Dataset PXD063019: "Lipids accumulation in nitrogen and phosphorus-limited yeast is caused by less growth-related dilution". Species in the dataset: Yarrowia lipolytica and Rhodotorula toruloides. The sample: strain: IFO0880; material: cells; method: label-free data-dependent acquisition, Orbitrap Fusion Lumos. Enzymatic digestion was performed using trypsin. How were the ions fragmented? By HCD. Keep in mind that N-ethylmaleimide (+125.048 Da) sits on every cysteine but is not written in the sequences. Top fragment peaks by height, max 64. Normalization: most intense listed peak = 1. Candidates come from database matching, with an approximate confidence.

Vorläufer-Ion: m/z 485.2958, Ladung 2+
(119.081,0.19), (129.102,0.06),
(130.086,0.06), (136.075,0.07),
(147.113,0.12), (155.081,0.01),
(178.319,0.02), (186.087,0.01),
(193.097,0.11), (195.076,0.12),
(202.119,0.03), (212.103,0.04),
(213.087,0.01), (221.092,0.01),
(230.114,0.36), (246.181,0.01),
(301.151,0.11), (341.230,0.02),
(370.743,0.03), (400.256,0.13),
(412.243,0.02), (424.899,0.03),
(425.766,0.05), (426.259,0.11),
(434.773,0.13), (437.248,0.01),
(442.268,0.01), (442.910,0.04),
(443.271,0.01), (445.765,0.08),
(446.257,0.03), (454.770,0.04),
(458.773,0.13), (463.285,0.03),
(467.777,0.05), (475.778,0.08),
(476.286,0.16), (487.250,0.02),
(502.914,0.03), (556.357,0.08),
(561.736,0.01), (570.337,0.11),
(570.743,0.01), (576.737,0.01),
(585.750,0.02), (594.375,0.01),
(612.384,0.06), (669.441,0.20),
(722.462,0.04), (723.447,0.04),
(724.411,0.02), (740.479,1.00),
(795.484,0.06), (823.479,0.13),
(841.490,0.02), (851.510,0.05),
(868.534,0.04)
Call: TQALRPGVK, probability 99%
Mods: none | Molecular formula: C42H76N14O12 | Explained intensity: 70% | Bonds covered: 7 of 8 | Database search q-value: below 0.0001
Ions assigned:
(119.081,0.19) <unassigned>, (129.102,0.06) <y1-H2O>,
(130.086,0.06) <y1-NH3>, (136.075,0.07) <unassigned>,
(147.113,0.12) <y1>, (155.081,0.01) <int(PG)>,
(178.319,0.02) <unassigned>, (186.087,0.01) <unassigned>,
(193.097,0.11) <unassigned>, (195.076,0.12) <unassigned>,
(202.119,0.03) <a2>, (212.103,0.04) <b2-H2O>,
(213.087,0.01) <b2-NH3>, (221.092,0.01) <unassigned>,
(230.114,0.36) <b2>, (246.181,0.01) <y2>,
(301.151,0.11) <b3>, (341.230,0.02) <int(ALR)>,
(370.743,0.03) <y7^2>, (400.256,0.13) <y4>,
(412.243,0.02) <b8^2>, (424.899,0.03) <unassigned>,
(425.766,0.05) <unassigned>, (426.259,0.11) <y8-NH3^2>,
(434.773,0.13) <y8^2>, (437.248,0.01) <unassigned>,
(442.268,0.01) <unassigned>, (442.910,0.04) <unassigned>,
(443.271,0.01) <unassigned>, (445.765,0.08) <unassigned>,
(446.257,0.03) <unassigned>, (454.770,0.04) <unassigned>,
(458.773,0.13) <unassigned>, (463.285,0.03) <unassigned>,
(467.777,0.05) <unassigned>, (475.778,0.08) <unassigned>,
(476.286,0.16) <p-H2O^2>, (487.250,0.02) <unassigned>,
(502.914,0.03) <unassigned>, (556.357,0.08) <y5>,
(561.736,0.01) <unassigned>, (570.337,0.11) <b5>,
(570.743,0.01) <unassigned>, (576.737,0.01) <unassigned>,
(585.750,0.02) <unassigned>, (594.375,0.01) <unassigned>,
(612.384,0.06) <unassigned>, (669.441,0.20) <y6>,
(722.462,0.04) <unassigned>, (723.447,0.04) <y7-NH3>,
(724.411,0.02) <b7>, (740.479,1.00) <y7>,
(795.484,0.06) <a8>, (823.479,0.13) <b8>,
(841.490,0.02) <unassigned>, (851.510,0.05) <y8-NH3>,
(868.534,0.04) <y8>